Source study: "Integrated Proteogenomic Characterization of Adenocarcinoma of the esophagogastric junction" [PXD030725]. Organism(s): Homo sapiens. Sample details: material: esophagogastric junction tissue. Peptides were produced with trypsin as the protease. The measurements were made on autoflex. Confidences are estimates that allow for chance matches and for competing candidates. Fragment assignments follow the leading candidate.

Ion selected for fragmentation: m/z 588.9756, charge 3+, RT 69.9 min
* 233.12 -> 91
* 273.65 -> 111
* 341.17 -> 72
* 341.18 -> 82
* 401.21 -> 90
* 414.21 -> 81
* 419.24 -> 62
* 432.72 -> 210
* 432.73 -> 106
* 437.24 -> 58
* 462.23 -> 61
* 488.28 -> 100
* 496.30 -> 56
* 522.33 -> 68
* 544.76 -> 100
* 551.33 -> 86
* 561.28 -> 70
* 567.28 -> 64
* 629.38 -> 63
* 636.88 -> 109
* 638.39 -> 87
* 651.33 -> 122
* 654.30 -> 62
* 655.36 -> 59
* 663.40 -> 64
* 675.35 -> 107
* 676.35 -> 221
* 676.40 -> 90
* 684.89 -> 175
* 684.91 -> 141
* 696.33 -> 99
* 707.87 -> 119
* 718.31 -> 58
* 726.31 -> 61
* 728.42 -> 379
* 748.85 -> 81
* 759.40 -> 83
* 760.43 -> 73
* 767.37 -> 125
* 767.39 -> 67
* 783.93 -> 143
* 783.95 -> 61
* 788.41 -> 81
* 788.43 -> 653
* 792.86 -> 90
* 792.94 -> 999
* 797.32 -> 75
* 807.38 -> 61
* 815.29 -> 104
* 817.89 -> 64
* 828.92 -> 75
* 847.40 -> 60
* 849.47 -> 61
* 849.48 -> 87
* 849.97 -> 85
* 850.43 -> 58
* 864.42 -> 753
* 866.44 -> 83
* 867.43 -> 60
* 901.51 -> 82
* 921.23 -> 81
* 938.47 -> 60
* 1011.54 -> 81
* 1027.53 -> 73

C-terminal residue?
Lysine (K).

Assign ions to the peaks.
- b5++, 273.65
- y7++, 432.72
- int(LPPE), 437.24
- y3, 462.23
- b6, 675.35
- y5, 696.33
- int(PASFWE), 718.31
- a7, 760.43
- y6, 767.37
- b7, 788.43
- y7-NH3, 847.40
- y7, 864.42
- b8, 901.51

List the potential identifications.
THLPPELLPASFWEK [confident]

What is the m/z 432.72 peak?
The ion y7++ gives the peak at m/z 432.72; it corresponds to the last 7 residues (PASFWEK), charge 2+.

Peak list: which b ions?
b5, b6, b7 and b8.

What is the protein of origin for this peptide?
Sulfotransferase 1E1 (SULT1E1, P49888), residues 106 to 120.

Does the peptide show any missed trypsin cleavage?
No.